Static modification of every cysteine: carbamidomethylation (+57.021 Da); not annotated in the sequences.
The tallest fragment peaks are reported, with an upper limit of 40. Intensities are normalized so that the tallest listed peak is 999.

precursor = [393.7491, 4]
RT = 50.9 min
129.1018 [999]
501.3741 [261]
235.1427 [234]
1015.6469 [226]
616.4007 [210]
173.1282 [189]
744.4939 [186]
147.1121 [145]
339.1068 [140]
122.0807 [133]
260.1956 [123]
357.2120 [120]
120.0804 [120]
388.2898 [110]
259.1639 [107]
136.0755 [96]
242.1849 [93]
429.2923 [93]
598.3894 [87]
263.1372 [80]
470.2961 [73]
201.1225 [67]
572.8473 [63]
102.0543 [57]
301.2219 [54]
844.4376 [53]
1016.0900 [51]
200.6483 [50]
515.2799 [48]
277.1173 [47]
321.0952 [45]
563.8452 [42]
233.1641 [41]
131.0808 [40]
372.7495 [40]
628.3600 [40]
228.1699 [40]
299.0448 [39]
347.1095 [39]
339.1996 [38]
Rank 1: VKSLESALKDLKIK [very high, 99%]
Theoretical neutral mass: 1570.9658 Da | Mass error: +1.0 ppm | Intensity explained: 63% | Measured neutral mass: 1570.967 Da
Ion assignments: imm. E = 102.0543; y1-H2O = 129.1018; y1 = 147.1121; b2 = 228.1699; y2-H2O = 242.1849; y2 = 260.1956; internal LKD = 357.2120; y6^2+ = 372.7495; y3 = 388.2898; y7^2+ = 429.2923; internal LKDL = 470.2961; y4 = 501.3741; y10-H2O^2+ = 563.8452; y10^2+ = 572.8473; y5-H2O = 598.3894; y5 = 616.4007; y6 = 744.4939; y9 = 1015.6469

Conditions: Experimental condition: organism: Homo sapiens infected with Mycobacterium bovis BCG; strain: THP-1; material: macrophage-like cells (PMA-differentiated); treatment: infection with BCG-GFP; extract: HLA class I-bound peptides (W6/32 immunoprecipitation); fraction: pooled odd HPLC fractions. No enzymatic digestion preceded the measurement of these peptides. The measurements were made on Orbitrap Fusion Lumos.